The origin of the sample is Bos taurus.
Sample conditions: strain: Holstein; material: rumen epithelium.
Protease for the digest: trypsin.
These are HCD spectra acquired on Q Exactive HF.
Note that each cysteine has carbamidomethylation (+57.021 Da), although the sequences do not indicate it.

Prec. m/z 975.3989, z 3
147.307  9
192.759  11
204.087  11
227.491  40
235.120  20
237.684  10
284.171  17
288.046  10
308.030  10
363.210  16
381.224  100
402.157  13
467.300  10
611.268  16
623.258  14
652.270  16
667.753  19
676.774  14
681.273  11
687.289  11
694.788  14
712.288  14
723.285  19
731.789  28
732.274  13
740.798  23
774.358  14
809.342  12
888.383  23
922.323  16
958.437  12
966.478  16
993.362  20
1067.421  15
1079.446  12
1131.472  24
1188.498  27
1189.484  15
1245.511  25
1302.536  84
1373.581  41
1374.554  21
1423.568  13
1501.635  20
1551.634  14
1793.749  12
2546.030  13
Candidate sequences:
- TDNAGDQHGGGGGGGGGAGAAGGGGGENYDDPHK | good, 90%
Modifications: none
Molecular formula: C114H166N42O50
Intensity explained: 66%
Bonds covered: 14 of 33
Protein: Heteroous nuclear ribonucleoprotein L (HNRNPL, A0AAA9T365)
Position in protein: 63-96
Protein's organism: Bos taurus
Measured neutral mass: 2923.175 Da
Labelled peaks: 235.120 [int(PH)], 284.171 [y2], 381.224 [y3], 402.157 [b4], 611.268 [y5], 623.258 [y12++], 667.753 [b17-H2O++], 676.774 [b17++], 687.289 [y14++], 712.288 [b18++], 731.789 [b19-H2O++], 732.274 [b19-NH3++], 740.798 [b19++], 888.383 [y7], 993.362 [b11-NH3], 1067.421 [b12], 1131.472 [y10], 1188.498 [y11], 1245.511 [y12], 1302.536 [y13], 1373.581 [y14], 1423.568 [b18], 1501.635 [y16], 1551.634 [b20], 1793.749 [b24]